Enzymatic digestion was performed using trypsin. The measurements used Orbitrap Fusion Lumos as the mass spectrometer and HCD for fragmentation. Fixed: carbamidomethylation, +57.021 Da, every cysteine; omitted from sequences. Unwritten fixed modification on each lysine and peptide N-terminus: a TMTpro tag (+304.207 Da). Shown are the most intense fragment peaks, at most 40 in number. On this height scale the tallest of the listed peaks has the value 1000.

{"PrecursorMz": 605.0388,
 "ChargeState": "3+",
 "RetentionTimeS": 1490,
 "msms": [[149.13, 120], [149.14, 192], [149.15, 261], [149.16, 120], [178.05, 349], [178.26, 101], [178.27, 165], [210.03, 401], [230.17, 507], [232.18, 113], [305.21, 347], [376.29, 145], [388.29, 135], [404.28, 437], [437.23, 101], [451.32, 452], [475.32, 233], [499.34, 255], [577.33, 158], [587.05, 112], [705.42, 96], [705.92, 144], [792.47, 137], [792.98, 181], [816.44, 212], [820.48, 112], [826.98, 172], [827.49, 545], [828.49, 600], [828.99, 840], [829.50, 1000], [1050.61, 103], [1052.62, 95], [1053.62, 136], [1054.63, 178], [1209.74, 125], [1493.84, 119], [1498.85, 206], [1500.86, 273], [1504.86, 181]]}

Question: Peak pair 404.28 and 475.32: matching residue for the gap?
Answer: The step is 71.04; alanine (A) has residue mass 71.04 and matches it.

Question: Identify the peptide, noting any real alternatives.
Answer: VAEPDNKK
Conf.: confident
Next best: none in contention

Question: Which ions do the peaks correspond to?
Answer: y1 (451.32), b1 (404.28), intact tag (305.21), y3^2 (499.34), b2 (475.32), b5 (816.44), a1 (376.29), y7^2 M+1 (705.92), y5 (1209.74), y7^2 (705.42)

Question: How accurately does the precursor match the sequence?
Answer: m/z calculated: 605.0382. Resulting error: +1.0 ppm.

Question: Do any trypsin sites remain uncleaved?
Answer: 1 skipped, after K7.

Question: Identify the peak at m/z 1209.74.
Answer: Identity of m/z 1209.74: y5 - the last 5 residues (PDNKK), charge 1+.

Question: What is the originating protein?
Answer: DNA topoisomerase 1 (Top1, Q04750), residues 187 to 194.